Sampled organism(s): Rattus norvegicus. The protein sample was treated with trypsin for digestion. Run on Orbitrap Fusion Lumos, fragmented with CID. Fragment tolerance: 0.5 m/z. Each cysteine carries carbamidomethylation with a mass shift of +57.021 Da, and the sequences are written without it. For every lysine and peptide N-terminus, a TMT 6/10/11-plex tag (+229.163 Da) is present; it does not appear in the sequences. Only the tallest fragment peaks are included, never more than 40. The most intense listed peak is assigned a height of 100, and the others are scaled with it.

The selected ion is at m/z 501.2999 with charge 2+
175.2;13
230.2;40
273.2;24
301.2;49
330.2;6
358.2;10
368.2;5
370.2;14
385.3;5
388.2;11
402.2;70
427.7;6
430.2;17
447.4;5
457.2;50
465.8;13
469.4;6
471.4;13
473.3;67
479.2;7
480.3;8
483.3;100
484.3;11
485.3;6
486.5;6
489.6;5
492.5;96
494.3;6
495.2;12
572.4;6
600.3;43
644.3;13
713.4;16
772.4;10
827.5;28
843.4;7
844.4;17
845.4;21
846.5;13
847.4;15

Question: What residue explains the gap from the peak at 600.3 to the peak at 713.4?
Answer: That is a gap of 113.1, so it matches leucine or isoleucine (L/I) (residue mass 113.1).

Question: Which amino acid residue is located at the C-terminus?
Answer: Arginine, i.e. R.

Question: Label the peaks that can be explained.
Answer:
y1 175.2
y3 402.2
y5 644.3
b1 301.2
b2 358.2
b3 471.4
b4 600.3
b5 713.4
b6 827.5
y3-17 385.3
a1 273.2
a2 330.2
a4 572.4
precursor-18^2 492.5

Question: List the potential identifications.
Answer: AGIEINR (0.98)

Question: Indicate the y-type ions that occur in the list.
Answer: y1, y3 and y5.